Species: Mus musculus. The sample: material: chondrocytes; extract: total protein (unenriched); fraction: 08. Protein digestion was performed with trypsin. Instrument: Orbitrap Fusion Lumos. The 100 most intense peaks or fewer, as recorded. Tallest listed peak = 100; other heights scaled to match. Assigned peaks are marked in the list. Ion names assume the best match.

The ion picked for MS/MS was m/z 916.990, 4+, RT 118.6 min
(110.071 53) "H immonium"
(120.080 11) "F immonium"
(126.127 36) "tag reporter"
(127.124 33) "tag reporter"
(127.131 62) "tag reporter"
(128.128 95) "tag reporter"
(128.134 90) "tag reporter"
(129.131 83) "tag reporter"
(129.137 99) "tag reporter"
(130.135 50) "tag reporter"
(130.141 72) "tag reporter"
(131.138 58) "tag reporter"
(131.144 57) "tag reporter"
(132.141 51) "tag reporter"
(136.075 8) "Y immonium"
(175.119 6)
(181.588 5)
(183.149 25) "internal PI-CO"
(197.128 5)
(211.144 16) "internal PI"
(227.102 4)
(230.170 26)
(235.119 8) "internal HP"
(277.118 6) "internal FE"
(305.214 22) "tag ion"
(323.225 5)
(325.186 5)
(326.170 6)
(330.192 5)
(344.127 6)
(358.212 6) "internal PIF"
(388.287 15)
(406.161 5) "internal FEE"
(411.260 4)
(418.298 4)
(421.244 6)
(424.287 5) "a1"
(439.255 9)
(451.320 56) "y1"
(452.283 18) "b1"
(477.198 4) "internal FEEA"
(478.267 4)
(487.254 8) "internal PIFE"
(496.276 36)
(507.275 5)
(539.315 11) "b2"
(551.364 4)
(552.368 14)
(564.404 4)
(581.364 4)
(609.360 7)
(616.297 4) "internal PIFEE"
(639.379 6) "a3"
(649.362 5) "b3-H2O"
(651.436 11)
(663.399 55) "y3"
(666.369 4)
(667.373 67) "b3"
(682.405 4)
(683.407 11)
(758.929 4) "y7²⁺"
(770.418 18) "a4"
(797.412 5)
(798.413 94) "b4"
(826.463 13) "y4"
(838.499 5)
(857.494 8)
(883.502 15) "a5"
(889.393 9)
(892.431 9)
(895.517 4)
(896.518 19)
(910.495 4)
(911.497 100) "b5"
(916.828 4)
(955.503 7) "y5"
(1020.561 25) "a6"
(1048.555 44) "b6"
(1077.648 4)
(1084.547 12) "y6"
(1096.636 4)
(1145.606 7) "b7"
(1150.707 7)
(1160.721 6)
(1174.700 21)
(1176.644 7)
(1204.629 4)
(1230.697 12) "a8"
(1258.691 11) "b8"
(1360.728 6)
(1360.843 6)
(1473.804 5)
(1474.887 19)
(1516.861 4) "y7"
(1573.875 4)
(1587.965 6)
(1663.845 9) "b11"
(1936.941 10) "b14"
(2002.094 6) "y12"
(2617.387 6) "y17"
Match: [TMTpro]-FSQMLHPIFEEASDVIK[TMTpro]EEYPDK[TMTpro] (firm)
Molecular formula: C149[13C]21H261N31[15N]6O49S
Theoretical neutral mass: 3663.9316 Da
Share of listed intensity explained: 80%
Backbone bonds with an ion: 16 of 22
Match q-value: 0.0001
Protein: Endoplasmic reticulum resident protein 44 (Erp44, Q9D1Q6)
Protein positions: 60-82
Protein's organism: Mus musculus
Residues the ladder does not order: F9-E11, A12-D14, V15-I16, P21-D22